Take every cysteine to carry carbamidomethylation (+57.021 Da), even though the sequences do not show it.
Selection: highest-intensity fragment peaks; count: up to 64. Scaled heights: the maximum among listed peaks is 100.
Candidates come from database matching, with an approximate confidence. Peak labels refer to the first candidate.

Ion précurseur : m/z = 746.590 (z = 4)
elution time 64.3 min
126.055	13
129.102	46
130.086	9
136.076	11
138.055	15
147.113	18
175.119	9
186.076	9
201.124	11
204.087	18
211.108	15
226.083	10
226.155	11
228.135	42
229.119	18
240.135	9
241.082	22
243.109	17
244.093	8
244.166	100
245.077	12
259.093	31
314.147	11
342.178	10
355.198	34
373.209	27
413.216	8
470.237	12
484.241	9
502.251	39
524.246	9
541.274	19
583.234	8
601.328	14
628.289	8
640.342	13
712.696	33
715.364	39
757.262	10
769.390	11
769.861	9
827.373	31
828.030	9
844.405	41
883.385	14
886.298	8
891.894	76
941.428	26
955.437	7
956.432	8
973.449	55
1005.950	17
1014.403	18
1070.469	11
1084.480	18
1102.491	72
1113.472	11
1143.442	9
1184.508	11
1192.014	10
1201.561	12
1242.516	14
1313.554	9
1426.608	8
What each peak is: y1 = 147.113; y2 = 244.166; y3 = 373.209; y4 = 502.251; y6 = 715.364; y7 = 844.405; y8 = 973.449; y9 = 1102.491; y10 = 1201.561; b2 = 228.135; b3 = 342.178; b4 = 470.237; b5 = 541.274; b6 = 640.342; b7 = 769.390; b14++ = 769.861; b15++ = 827.373; b16++ = 891.894; b17++ = 941.428; b18++ = 1005.950; b19++ = 1070.469; b21++ = 1192.014; y1-H2O = 129.102; y1-NH3 = 130.086; y2-H2O = 226.155; y3-H2O = 355.198; y4-H2O = 484.241; y8-H2O = 955.437; y9-H2O = 1084.480; b2-NH3 = 211.108; b5-NH3 = 524.246; b16-NH3++ = 883.385; int. VE-CO = 201.124; int. EN-H2O = 226.083; int. VE = 229.119; int. EE-H2O = 241.082; int. QN = 243.109; int. EN = 244.093; int. DE = 245.077; int. EE = 259.093; int. NQA = 314.147; int. NQAV = 413.216
What it could be: {"VQNQAVEKPAENDDDEVEEENVEEPK": "99%"}
Monoisotopic mass: 2982.3214 Da; Bond coverage: 18 of 25; Measured neutral mass: 2982.331 Da; Residues the ladder does not order: V1-Q2, K8-D14

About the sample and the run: Organism: Bombyx mori. The study characterises the N-glycome and N-glycoproteome of the silkworm Bombyx mori larvae and pupae, including virus-susceptible and virus-resistant strains, and finds glucuronylated and phosphorylcholine-modified glycans. The deposited run is a HILIC-enriched tryptic glycopeptide sample used to identify which proteins carry these glycans. Recorded for this sample: extract: HILIC glycopeptide enrichment, trypsin in-solution digest. enzyme=trypsin. Instrument: Q Exactive HF, HCD.